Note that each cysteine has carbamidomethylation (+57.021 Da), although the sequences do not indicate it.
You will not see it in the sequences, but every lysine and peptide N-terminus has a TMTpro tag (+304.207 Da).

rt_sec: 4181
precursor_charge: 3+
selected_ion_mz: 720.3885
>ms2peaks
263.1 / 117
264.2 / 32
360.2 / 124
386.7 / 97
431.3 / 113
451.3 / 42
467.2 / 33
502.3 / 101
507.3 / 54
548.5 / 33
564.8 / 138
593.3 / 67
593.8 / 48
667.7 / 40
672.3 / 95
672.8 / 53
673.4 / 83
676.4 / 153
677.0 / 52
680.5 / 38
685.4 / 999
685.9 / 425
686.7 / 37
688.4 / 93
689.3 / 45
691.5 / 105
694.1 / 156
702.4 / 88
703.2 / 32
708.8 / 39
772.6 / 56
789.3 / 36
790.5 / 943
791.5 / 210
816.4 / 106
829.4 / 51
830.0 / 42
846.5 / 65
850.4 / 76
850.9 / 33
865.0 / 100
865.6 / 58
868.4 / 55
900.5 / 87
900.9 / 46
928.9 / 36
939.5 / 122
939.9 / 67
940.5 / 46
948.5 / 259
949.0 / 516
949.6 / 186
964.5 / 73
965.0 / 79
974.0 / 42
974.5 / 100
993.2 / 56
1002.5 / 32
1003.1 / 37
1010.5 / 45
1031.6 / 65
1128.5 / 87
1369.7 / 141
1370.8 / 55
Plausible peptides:
#1 ATLTVPSGPQSGAWAAGAGR - 99%
Elemental formula: C88[13C]7H152N26[15N]2O29; Monoisotopic mass: 2158.1456 Da; Matched intensity: 56%; Cleavages seen: 12 of 19; Source protein: Phenylacetate-CoA oxygenase, PaaI subunit (KY5_4110c, A0A291QC34); Protein positions: 195-214; Observed mass: 2158.144 Da
Peak identities: 360.2 is y4; 431.3 is y5; 502.3 is y6; 564.8 is y12^2; 593.3 is y13^2; 672.3 is b11^2; 676.4 is y15-H2O^2; 685.4 is y15^2; 688.4 is y7; 689.3 is y7 13C; 691.5 is b4; 772.6 is b5-H2O; 790.5 is b5; 791.5 is b5 13C; 816.4 is y9; 829.4 is b14^2; 865.0 is b15^2; 900.5 is b16^2; 928.9 is b17^2; 964.5 is b18^2; 974.5 is b7; 993.2 is b19^2; 1031.6 is b8; 1128.5 is y12; 1369.7 is y15; 1370.8 is y15 13C

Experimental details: The sample under study is from Streptomyces formicae. Sample details: material: whole-cell biomass; medium: SFM agar; time: 5 days growth. Enzyme: trypsin. Run on Orbitrap Eclipse, fragmented with CID. Expect fragment mass errors of up to 0.5 m/z.